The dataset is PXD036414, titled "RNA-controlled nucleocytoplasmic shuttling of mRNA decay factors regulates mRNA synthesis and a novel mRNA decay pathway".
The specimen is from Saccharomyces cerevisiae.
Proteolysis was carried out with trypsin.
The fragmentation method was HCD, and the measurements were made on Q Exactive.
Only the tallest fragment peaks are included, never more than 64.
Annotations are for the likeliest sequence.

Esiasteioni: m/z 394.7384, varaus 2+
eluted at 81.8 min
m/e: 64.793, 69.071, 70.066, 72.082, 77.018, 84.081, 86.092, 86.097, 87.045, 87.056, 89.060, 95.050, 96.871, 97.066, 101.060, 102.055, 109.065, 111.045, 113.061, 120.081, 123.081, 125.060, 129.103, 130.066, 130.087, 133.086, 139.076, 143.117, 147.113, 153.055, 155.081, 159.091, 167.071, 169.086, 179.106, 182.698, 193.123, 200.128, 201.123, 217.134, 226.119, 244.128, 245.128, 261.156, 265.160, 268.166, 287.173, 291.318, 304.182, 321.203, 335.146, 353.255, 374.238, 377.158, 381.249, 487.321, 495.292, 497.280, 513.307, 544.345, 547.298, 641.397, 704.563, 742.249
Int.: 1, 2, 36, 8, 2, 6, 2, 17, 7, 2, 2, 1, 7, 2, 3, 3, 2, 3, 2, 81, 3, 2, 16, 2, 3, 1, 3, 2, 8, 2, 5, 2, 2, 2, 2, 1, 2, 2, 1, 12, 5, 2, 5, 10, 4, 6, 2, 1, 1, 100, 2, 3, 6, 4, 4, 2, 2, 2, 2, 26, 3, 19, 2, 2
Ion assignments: 147.11 is y1 +K | 261.16 is y2 +N | 374.24 is y3 +L | 487.32 is y4 +L | 544.35 is y5 +G | 641.40 is y6 +P | 321.20 is y6 2+ | 245.13 is b2 +FP | 129.10 is y1-H2O | 130.09 is y1-NH3 | 244.13 is y2-NH3 | 217.13 is a2 | 155.08 is PG internal | 268.17 is PGL internal | 381.25 is PGLL internal | 495.29 is PGLLN internal | 70.07 is immonium P | 84.08 is immonium K-NH3 | 86.10 is immonium L/I | 87.06 is immonium N | 120.08 is immonium F
Ranked matches:
1. FPGLLNK (0.99)
Modified residues: none
Molecular formula: C38H61N9O9
Explained intensity: 77%
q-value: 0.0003
Neutral mass: 787.462 Da
Residues whose order the peaks leave open: none